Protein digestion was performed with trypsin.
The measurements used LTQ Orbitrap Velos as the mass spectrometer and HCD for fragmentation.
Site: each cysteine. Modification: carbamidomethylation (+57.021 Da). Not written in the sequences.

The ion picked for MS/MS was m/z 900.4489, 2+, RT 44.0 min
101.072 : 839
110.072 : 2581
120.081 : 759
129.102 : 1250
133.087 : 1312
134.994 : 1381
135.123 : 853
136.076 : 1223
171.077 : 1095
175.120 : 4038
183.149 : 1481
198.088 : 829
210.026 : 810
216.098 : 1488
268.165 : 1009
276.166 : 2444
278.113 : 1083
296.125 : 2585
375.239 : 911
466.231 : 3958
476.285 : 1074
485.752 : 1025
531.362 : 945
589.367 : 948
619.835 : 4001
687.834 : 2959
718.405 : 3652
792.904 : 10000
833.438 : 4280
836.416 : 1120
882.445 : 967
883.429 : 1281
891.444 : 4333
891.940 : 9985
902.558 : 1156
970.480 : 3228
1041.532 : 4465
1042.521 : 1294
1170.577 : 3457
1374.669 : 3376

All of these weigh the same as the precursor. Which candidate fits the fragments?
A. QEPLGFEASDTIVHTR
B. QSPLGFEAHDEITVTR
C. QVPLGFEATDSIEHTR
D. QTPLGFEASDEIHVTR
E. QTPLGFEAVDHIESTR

QSPLGFEAHDEITVTR, labeled B. A count of matched b and y ions gives 3 for A, 16 for B, 3 for C, 4 for D and 3 for E.

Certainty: near certain
Peak assignments:
m/z 792.904: y14^2
m/z 891.940: parent-NH3^2
m/z 1041.532: y9
m/z 891.444: parent-H2O^2
m/z 833.438: y7
m/z 175.120: y1
m/z 466.231: b5-NH3
m/z 718.405: y6
m/z 1170.577: y10
m/z 1374.669: y12
m/z 970.480: y8
m/z 687.834: y12^2
m/z 296.125: b3-NH3
m/z 110.072: imm. H
m/z 276.166: y2
m/z 216.098: b2
m/z 836.416: y15^2
m/z 476.285: y4
m/z 485.752: y8^2
m/z 268.165: internal PLG
m/z 589.367: y5
m/z 375.239: y3
m/z 101.072: a1
m/z 198.088: b2-H2O
m/z 120.081: imm. F